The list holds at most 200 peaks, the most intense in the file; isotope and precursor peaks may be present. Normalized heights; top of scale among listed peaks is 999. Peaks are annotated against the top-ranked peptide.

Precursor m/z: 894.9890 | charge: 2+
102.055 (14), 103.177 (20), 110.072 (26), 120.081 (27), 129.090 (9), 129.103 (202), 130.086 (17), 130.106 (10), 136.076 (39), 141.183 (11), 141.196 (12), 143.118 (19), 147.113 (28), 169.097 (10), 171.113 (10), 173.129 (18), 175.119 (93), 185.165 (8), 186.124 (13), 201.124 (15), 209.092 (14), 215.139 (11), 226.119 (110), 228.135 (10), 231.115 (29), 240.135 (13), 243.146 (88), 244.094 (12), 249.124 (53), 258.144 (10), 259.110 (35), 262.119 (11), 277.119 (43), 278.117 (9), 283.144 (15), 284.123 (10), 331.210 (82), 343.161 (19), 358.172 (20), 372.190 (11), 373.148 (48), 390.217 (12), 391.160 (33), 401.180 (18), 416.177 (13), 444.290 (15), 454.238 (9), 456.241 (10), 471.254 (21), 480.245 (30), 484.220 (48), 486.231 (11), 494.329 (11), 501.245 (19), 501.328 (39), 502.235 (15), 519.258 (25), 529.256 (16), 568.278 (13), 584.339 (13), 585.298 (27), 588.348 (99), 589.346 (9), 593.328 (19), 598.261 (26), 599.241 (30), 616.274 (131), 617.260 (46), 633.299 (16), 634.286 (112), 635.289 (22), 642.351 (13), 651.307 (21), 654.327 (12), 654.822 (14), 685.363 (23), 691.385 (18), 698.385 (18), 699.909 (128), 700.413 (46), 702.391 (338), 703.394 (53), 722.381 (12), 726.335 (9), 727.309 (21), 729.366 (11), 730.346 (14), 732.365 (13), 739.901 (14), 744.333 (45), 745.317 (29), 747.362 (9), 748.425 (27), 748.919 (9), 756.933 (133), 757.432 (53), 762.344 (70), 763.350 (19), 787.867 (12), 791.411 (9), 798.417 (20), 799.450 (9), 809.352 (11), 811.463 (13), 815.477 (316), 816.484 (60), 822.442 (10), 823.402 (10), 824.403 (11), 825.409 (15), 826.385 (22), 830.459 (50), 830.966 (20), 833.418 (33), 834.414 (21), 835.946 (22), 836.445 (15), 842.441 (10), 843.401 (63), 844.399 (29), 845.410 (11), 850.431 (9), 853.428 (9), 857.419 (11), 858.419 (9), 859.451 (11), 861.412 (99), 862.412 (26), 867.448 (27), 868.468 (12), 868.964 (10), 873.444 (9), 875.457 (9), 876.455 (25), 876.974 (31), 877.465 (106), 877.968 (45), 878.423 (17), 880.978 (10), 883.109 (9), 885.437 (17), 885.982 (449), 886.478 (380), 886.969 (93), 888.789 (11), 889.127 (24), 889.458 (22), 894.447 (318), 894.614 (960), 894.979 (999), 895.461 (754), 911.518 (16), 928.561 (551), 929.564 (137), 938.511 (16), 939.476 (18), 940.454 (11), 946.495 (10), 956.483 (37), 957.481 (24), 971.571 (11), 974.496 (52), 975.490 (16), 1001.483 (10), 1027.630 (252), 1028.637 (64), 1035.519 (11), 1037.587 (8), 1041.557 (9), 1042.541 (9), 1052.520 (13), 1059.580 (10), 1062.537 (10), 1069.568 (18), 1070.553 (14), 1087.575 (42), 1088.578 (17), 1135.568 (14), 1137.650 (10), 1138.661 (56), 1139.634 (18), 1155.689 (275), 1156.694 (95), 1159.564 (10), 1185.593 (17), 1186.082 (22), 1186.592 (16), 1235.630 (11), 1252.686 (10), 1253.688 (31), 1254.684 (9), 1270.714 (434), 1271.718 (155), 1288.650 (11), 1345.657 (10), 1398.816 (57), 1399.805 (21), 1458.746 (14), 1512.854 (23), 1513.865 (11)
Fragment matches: 175.119 y1 +R, 331.210 y3 +GV, 444.290 y4 +I, 588.348 y6 +SG, 702.391 y7 +N, 815.477 y8 +I, 928.561 y9 +L, 1027.630 y10 +V, 1155.689 y11 +Q, 1270.714 y12 +D, 1398.816 y13 +K, 699.909 y13^2, 1512.854 y14 +N, 756.933 y14^2, 830.459 y15^2 +F, 277.119 b2 +EF, 391.160 b3 +N, 519.258 b4 +K, 634.286 b5 +D, 762.344 b6 +Q, 861.412 b7 +V, 974.496 b8 +L, 1087.575 b9 +I, 1288.650 b11 +NS, 685.363 y7-17, 1138.661 y11-17, 1253.688 y12-17, 259.110 b2-18, 373.148 b3-18, 501.245 b4-18, 502.235 b4-17, 616.274 b5-18, 617.260 b5-17, 744.333 b6-18, 745.317 b6-17, 843.401 b7-18, 956.483 b8-18, 1069.568 b9-18, 1070.553 b9-17, 102.055 a1, 249.124 a2, 833.418 a7, 1059.580 a9, 885.982 p-18^2, 143.118 internal GI-28, 171.113 internal GI, 228.135 internal QV, 240.135 internal SGI-18, 243.146 internal NK, 244.094 internal DQ, 258.144 internal SGI, 262.119 internal FN, 343.161 internal DQV, 358.172 internal NKD, 372.190 internal KDQ, 390.217 internal FNK, 471.254 internal KDQV, 486.231 internal NKDQ, 120.081 F immonium, 589.346 y6+i, 635.289 b5+i, 700.413 y13^2+i, 703.394 y7+i, 757.432 y14^2+i, 763.350 b6+i, 816.484 y8+i, 830.966 y15^2+i, 834.414 a7+i, 844.399 b7-18+i, 862.412 b7+i, 886.478 p-18^2+i, 929.564 y9+i, 957.481 b8-18+i, 1028.637 y10+i, 1088.578 b9+i, 1156.694 y11+i, 1254.684 y12-17+i, 1271.718 y12+i, 1513.865 y14+i
ID: EFNKDQVLINSGIGVR - 99%
Modifications: none | Precursor mass error: +5.8 ppm | Matched intensity: 53% | Bonds covered: 14 of 15 | Organism: Methanococcus maripaludis | Neutral mass: 1787.963 Da | Residues the ladder does not order: G14-V15

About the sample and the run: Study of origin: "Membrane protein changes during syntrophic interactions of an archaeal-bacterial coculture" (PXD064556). Organisms in this study: Nitratidesulfovibrio vulgaris str. Hildenborough and Methanococcus maripaludis S2. Recorded for this sample: treatment: monoculture; material: whole cells; medium: CCMA medium, anaerobic, 37 °C; time: stationary phase. enzyme=trypsin. Spectra from Orbitrap Exploris 480, fragmentation method HCD.